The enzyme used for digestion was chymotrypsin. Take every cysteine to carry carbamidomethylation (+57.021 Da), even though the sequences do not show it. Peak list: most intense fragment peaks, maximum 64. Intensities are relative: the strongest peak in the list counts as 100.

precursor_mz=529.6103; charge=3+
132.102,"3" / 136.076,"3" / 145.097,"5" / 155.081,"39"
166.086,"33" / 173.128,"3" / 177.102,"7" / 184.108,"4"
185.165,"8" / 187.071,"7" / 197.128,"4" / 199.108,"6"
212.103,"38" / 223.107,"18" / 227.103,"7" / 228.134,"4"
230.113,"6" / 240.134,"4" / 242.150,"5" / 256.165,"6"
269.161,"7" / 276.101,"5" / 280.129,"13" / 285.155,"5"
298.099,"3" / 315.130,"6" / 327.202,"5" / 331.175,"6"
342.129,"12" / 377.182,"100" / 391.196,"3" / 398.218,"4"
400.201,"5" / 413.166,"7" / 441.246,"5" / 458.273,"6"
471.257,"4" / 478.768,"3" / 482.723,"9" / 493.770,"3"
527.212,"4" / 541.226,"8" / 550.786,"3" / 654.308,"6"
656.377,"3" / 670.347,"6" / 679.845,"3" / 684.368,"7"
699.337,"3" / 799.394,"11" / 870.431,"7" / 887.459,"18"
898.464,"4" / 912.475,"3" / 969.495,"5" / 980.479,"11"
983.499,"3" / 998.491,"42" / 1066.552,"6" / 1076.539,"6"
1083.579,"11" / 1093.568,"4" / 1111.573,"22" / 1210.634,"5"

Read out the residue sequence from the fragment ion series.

The precursor m/z of 529.6103 at charge 3+ translates to a neutral mass of 1585.809 Da.

y ions: C-terminus first, starting mass water plus a proton (19.018):
y1 166.086: +147.068 = F
y2 223.107: +57.021 = G
y3 280.129: +57.022 = G
y4 377.182: +97.053 = P
Taking the last y ion from MH+ leaves 1209.63 = an unassigned stretch

b ions: N-terminus first, starting mass one proton (1.007):
b? 458.273: +457.266 = an unassigned stretch
b? 684.368: +226.095 = a gap that may be E + P (this step gives no order)
b? 799.394: +115.026 = D
b? 870.431: +71.037 = A
b? 998.491: +128.060 = Q
b? 1111.573: +113.082 = L/I
b? 1210.634: +99.061 = V

Result: [457.266 Da][226.095 Da]DAQLVPGGF, incomplete where a mass is shown. Read L as L or I.

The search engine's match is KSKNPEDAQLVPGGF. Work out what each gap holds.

457.266: KSKN, 457.265 by calculation
226.095: PE, 226.095 by calculation
Peptide mass: 1585.810 Da (calculated).

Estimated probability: 99%
Explained peaks: 155.08 is internal PG; 166.09 is y1; 184.11 is internal NP-CO; 187.07 is internal DA; 197.13 is internal VP; 199.11 is b2-NH3; 212.10 is internal NP; 223.11 is y2; 227.10 is internal PE; 242.15 is internal QL; 269.16 is b5-H2O²⁺; 280.13 is y3; 315.13 is internal DAQ; 327.20 is b3-NH3; 342.13 is internal PED; 377.18 is y4; 391.20 is b7-H2O²⁺; 400.20 is b7²⁺; 413.17 is internal PEDA; 441.25 is b4-NH3; 458.27 is b4; 541.23 is internal PEDAQ; 654.31 is internal PEDAQL; 684.37 is b6; 799.39 is b7; 870.43 is b8; 980.48 is b9-H2O; 998.49 is b9; 1083.58 is a10; 1093.57 is b10-H2O; 1111.57 is b10; 1210.63 is b11